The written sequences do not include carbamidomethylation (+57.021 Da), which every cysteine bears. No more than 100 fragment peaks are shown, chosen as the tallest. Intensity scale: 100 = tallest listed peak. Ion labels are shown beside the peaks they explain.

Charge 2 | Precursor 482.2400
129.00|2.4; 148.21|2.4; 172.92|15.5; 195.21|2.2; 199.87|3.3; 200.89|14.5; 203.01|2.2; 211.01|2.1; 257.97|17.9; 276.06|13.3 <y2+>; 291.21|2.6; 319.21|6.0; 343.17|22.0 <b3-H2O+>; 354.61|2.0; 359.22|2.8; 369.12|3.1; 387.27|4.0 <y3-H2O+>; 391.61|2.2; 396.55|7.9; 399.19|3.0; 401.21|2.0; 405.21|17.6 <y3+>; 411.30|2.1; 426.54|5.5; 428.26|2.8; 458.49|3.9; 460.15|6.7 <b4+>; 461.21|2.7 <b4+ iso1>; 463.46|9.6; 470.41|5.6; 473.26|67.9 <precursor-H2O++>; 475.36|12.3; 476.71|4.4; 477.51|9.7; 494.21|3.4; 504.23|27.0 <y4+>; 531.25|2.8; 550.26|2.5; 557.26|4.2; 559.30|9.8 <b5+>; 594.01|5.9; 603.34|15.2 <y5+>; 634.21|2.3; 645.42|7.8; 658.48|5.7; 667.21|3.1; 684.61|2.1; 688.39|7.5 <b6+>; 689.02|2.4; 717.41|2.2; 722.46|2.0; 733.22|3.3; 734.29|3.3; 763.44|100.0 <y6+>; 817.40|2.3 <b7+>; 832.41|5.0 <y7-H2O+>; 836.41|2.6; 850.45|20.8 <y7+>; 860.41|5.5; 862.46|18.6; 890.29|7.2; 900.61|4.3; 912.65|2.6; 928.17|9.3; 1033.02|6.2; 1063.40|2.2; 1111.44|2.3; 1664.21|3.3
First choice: ISCVVEEK
How sure: near certain, 99%
Modified residues: only the fixed ones
Formula: C40H70N10O15S
Calculated mass: 962.4743 Da
Precursor error: -9.2 ppm
Share of listed intensity explained: 55%
Bond coverage: 7 of 7
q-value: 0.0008
Protein: Aspartokinase (lysC, A0A975GLU2)
Protein positions: 380-387
Taxon: Desulfonema magnum
Observed mass: 962.465 Da
Order taken from the database: none

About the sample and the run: Material from Desulfonema magnum str. Montpellier was analysed. The proteins underwent trypsin digestion. These spectra were measured on Bruker Daltonics amaZon series. MS2 resolution: low (0.5 m/z tolerance).